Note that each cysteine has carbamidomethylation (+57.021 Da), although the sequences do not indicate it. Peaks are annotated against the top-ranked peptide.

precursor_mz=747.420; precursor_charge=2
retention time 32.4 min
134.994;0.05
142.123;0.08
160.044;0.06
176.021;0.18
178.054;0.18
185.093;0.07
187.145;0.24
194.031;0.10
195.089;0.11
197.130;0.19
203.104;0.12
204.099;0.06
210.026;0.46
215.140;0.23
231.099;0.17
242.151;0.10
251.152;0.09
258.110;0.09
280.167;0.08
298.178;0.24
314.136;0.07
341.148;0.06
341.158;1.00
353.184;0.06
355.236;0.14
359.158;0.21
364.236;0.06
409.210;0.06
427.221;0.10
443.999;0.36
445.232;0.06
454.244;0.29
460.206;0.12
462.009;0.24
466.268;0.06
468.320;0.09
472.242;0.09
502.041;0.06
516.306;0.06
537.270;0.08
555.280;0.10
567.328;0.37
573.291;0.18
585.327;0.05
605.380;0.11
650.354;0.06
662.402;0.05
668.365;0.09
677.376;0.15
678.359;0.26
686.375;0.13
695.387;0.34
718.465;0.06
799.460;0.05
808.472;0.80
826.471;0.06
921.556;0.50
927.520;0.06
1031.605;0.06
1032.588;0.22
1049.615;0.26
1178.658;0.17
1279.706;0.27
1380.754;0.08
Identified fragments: y2 +GQ (204.099), y3 +H (341.158), y4 +I (454.244), y5 +L (567.328), y6 +Q (695.387), y7 +L (808.472), y8 +L (921.556), y9 +Q (1049.615), y10 +E (1178.658), y11 +T (1279.706), y12 +T (1380.754), b2 +IT (215.140), b4 +TE (445.232), b5 +Q (573.291), b6 +L (686.375), b7 +L (799.460), b8 +Q (927.520), y6-NH3 (678.359), y9-NH3 (1032.588), b2-H2O (197.130), b3-H2O (298.178), b4-H2O (427.221), b5-H2O (555.280), b6-H2O (668.365), a2 (187.145), TT-H2O internal (185.093), HG internal (195.089), TT internal (203.104), TE internal (231.099), QL internal (242.151), IH internal (251.152), EQ internal (258.110), TEQ-H2O internal (341.148), QLL internal (355.236), TEQ internal (359.158), LIH internal (364.236), TTEQ internal (460.206), LLQL internal (468.320), TEQL internal (472.242)
First choice: ITTEQLLQLIHGQ [99%]
Chemical formula: C66H112N18O21
Cleavages seen: 11 of 12
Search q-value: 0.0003
Measured neutral mass: 1492.825 Da

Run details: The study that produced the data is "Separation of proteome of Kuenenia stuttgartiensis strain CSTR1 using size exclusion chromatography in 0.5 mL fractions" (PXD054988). Species: Candidatus Kuenenia stuttgartensis. Sample details: run type: fraction series; strain: CSTR1; material: cell extract; extract: size exclusion fraction F3 (0.5 mL); fraction: F3. Proteins were subjected to digestion with trypsin. Setup: Orbitrap Fusion, HCD.